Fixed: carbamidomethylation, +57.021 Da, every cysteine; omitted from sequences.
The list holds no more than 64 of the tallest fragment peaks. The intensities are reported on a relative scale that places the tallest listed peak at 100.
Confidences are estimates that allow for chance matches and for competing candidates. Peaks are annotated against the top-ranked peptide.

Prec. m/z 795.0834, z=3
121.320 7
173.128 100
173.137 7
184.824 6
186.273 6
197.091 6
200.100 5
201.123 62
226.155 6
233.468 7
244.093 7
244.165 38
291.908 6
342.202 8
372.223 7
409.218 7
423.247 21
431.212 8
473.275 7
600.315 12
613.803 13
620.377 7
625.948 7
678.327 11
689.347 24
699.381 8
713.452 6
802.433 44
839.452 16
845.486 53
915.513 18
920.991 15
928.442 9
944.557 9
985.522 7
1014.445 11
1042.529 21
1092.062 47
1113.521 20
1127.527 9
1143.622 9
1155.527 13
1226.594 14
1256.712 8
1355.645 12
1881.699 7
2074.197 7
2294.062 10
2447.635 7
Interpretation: unassigned
Precursor neutral mass: 2382.228 Da

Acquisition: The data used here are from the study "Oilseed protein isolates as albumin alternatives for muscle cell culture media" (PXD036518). Recorded for this sample: organism: Brassica napus; material: rapeseed protein isolate; extract: alkaline extraction, acid precipitation, soluble at pH 7.2, ultrafiltration 3 kDa. Proteolysis was carried out with trypsin. Instrument used: Orbitrap Exploris 480. Fragmentation used: HCD.